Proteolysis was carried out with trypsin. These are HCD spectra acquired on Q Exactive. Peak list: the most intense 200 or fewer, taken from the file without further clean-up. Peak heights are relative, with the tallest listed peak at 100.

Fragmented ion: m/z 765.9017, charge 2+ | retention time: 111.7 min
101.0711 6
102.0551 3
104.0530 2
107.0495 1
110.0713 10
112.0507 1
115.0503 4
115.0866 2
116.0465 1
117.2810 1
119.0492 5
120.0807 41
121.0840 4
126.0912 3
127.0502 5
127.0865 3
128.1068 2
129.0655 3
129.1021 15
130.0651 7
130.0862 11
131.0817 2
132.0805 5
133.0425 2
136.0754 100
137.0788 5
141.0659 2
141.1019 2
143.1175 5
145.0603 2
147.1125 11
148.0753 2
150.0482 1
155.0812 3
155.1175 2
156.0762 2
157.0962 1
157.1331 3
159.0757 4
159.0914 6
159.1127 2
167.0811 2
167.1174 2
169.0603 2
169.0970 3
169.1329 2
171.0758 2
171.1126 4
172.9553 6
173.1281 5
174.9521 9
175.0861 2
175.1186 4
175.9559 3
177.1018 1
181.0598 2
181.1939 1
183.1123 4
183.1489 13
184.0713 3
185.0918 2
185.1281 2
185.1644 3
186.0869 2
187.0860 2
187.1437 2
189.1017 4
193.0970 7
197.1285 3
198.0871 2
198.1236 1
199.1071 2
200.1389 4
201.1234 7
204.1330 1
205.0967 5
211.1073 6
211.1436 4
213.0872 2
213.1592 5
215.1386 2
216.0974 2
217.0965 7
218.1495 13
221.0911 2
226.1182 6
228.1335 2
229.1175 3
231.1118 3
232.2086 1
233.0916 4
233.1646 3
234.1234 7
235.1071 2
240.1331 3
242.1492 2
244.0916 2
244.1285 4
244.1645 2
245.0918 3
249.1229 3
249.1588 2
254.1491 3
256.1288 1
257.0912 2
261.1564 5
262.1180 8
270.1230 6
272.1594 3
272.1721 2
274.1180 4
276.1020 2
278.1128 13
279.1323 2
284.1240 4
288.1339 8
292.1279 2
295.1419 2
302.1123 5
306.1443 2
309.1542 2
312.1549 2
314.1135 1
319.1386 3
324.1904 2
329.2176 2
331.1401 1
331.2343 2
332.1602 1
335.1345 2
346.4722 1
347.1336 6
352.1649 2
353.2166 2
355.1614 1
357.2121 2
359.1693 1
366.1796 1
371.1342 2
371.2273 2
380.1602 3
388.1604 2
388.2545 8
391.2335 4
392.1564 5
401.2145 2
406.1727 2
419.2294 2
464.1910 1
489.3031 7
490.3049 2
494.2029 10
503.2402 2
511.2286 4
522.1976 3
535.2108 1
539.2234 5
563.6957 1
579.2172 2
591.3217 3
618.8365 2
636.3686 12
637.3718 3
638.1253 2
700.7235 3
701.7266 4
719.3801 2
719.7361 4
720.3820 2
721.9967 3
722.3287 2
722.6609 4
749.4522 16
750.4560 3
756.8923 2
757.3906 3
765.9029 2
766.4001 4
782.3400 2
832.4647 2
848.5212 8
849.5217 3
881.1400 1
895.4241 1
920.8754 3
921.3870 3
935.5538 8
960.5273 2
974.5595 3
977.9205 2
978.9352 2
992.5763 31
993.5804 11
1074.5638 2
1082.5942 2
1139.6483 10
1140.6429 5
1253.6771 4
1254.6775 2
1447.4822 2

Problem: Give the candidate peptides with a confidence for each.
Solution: GGYNFGSVIFTGIAK
Match confidence: confident

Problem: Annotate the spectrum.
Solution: 147.1125 y(1), 218.1495 y(2), 331.2343 y(3), 388.2545 y(4), 489.3031 y(5), 636.3686 y(6), 749.4522 y(7), 848.5212 y(8), 935.5538 y(9), 992.5763 y(10), 1139.6483 y(11), 1253.6771 y(12), 115.0503 b(2), 278.1128 b(3), 392.1564 b(4), 539.2234 b(5), 782.3400 b(8), 895.4241 b(9), 129.1021 y(1)-H2O, 130.0862 y(1)-NH3, 200.1389 y(2)-H2O, 201.1234 y(2)-NH3, 371.2273 y(4)-NH3, 974.5595 y(10)-H2O, 618.8365 y(12)-NH3 2+, 522.1976 b(5)-NH3, 579.2172 b(6)-NH3, 511.2286 a(5), 756.8923 prec-H2O 2+, 757.3906 prec-NH3 2+, 765.9029 prec 2+, 127.0502 int. GS-H2O, 131.0817 int. TG-CO, 141.0659 int. TG-H2O, 143.1175 int. GI-CO, 145.0603 int. GS, 157.1331 int. IA-CO, 159.0757 int. TG, 171.1126 int. GI, 177.1018 int. FG-CO, 185.1281 int. IA, 185.1644 int. VI-CO, 193.0970 int. GY-CO, 205.0967 int. FG, 213.1592 int. VI, 221.0911 int. GY, 226.1182 int. GSV-H2O, 231.1118 int. FT-H2O, 234.1234 int. NF-CO, 242.1492 int. GIA, 244.1285 int. GSV, 249.1229 int. FT, 254.1491 int. TGI-H2O, 262.1180 int. NF, 272.1594 int. TGI, 274.1180 int. FGS-H2O, 288.1339 int. FTG-H2O, 292.1279 int. FGS, 306.1443 int. FTG, 319.1386 int. NFG, 335.1345 int. GYN, 357.2121 int. GSVI, 406.1727 int. NFGS, 419.2294 int. IFTG, 120.0807 F immonium, 136.0754 Y immonium, 121.0840 F immonium M+1, 137.0788 Y immonium M+1, 490.3049 y(5) M+1, 637.3718 y(6) M+1, 750.4560 y(7) M+1, 849.5217 y(8) M+1, 993.5804 y(10) M+1, 1140.6429 y(11) M+1, 1254.6775 y(12) M+1

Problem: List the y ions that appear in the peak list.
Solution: y1, y2, y3, y4, y5, y6, y7, y8, y9, y10, y11 and y12.